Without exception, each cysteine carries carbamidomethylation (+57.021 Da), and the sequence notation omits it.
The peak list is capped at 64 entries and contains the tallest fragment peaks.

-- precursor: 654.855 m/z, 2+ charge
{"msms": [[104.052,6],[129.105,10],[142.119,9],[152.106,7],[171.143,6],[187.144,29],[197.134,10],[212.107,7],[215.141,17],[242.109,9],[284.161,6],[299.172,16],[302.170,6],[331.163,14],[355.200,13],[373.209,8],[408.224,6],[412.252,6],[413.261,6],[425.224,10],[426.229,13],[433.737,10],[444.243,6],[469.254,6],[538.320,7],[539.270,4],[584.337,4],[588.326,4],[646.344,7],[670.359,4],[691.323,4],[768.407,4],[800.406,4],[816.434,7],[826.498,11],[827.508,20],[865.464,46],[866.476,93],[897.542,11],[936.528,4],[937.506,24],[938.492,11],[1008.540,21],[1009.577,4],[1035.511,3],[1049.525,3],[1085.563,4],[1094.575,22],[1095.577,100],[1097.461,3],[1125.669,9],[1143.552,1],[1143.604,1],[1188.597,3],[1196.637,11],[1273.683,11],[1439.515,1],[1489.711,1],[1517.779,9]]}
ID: LTSAAPVMLFMK (confidence 0.99)
Matched intensity: 42%
Ions assigned: 425.22 -> y3; 768.41 -> y6; 865.46 -> y7; 1094.58 -> y10; 215.14 -> b2; 302.17 -> b3; 373.21 -> b4; 444.24 -> b5; 539.27 -> y10-NH3 2+; 284.16 -> b3-H2O; 355.20 -> b4-H2O; 426.23 -> b5-H2O; 866.48 -> b9-H2O; 187.14 -> a2; 646.34 -> precursor-NH3 2+; 331.16 -> TSAA internal; 104.05 -> M immonium

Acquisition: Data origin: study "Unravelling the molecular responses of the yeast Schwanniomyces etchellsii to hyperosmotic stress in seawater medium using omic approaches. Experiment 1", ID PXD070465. Recorded for this sample: organism: Schwanniomyces etchellsii; strain: CECT 11406; material: yeast cells. enzyme=trypsin. Recorded on TripleTOF 6600+.